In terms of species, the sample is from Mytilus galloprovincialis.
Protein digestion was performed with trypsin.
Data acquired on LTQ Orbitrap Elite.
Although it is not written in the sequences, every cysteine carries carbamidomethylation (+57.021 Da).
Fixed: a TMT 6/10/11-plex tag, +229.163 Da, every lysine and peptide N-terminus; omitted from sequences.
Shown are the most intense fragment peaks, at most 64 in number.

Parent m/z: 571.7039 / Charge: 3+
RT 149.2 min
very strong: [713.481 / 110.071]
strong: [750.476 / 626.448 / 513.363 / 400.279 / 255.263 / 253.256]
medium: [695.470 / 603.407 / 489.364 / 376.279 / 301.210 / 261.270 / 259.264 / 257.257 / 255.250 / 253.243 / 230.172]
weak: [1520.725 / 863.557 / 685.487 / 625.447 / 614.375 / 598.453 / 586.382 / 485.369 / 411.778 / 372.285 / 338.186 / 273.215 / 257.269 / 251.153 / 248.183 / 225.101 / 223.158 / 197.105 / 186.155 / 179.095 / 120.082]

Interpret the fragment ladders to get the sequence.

The precursor at m/z 571.7039 with charge 3+ has a neutral mass of 1712.090 Da.

y series | from C-terminus | start H2O + H+ (19.018):
y1 376.279: +357.261 = K(+229.16)
y2 489.364: +113.085 = L/I
y3 603.407: +114.043 = N
y4 750.476: +147.069 = F
y5 863.557: +113.081 = L/I
The whole peptide (MH+) lies 849.54 above the last y ion, matching residues left unassigned

b ions, from the N-terminus, starting at a proton (1.007):
b1 301.210: +300.203 = A with the terminal +229.16
b2 400.279: +99.069 = V
b3 513.363: +113.084 = L/I
b4 626.448: +113.085 = L/I
b5 713.481: +87.033 = S

b 713.481 plus y 863.557 differs from the neutral mass plus two protons by 137.07 = H

Peptide match AVIISHLFNLK; calc. mass 1712.075 Da. The mass differences alone cannot distinguish L from I.

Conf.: 99%
Peak assignments:
immonium H: 110.071
b5: 713.481
b3: 513.363
b2: 400.279
b4: 626.448
y4: 750.476
b5-18: 695.470
cleaved tag: 230.172
y3: 603.407
y1: 376.279
y2: 489.364
b1: 301.210
y5: 863.557
int SH-28: 197.105
a2: 372.285
a3: 485.369
immonium F: 120.082
int SH: 225.101
a5: 685.487
int HL-28: 223.158
int HL: 251.153
a4: 598.453
a1: 273.215
y3-17: 586.382
int ISH: 338.186